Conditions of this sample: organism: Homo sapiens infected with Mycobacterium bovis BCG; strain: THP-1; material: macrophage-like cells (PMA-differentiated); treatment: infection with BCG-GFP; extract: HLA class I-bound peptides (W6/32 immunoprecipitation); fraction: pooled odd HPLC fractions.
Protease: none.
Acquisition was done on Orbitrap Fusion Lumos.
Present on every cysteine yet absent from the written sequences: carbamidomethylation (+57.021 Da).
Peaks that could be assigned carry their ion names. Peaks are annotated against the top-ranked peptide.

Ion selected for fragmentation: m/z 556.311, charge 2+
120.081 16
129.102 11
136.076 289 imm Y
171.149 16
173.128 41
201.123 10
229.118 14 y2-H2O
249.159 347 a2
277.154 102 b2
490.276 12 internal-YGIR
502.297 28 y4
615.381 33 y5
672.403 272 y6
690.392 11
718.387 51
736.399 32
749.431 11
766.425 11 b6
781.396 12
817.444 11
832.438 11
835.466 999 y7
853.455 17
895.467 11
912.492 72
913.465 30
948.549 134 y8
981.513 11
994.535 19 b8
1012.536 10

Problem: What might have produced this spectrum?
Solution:
1. YLYGIRVEV [99%]